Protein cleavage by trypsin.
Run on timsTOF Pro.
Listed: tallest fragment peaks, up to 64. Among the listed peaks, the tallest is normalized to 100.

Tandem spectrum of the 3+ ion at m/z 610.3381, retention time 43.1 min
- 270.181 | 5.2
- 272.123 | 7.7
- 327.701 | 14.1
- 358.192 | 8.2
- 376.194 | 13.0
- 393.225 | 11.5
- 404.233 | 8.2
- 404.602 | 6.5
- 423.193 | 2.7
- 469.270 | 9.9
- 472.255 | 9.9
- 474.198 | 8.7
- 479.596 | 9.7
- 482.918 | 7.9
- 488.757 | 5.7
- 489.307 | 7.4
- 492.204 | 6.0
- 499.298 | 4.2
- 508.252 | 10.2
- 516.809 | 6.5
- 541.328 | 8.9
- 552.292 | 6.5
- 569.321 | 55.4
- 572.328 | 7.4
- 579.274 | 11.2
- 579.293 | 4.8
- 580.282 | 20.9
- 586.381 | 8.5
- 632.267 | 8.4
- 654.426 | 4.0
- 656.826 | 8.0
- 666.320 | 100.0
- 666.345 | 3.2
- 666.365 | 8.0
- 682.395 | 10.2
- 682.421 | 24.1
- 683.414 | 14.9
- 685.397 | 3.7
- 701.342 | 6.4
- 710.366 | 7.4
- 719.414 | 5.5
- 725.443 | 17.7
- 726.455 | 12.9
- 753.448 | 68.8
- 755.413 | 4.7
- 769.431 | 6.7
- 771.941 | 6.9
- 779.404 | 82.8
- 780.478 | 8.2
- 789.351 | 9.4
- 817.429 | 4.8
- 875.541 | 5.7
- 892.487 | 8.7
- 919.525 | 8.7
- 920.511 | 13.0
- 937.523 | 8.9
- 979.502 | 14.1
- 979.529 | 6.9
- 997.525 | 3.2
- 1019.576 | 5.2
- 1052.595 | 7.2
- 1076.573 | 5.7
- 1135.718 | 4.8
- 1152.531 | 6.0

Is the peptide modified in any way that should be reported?
None to report.

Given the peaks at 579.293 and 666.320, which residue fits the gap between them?
Peak-to-peak difference 87.027; matches serine (S), residue mass 87.032.

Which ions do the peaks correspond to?
y3 = 393.225; y4 = 508.252; y5 = 579.293; y6 = 666.320; y7 = 779.404; y8 = 892.487; y9 = 979.529; y10 = 1076.573; y13 2+ = 666.365; b5 = 569.321; b6 = 682.395; b7 = 753.448; b9 = 937.523; b9 2+ = 469.270; y3-NH3 = 376.194; b5-NH3 = 552.292; b9-H2O = 919.525; b9-NH3 = 920.511; b10-H2O 2+ = 516.809; a5 = 541.328

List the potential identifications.
MRPIAIAPSILSADFAR
Estimated confidence: 90%

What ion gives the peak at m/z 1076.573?
The peak at m/z 1076.573 is the ion y10, which here means the last 10 residues (PSILSADFAR), charge 1+.

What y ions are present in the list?
y3, y4, y5, y6, y7, y8, y9, y10 and y13.

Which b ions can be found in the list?
b5, b6, b7 and b9.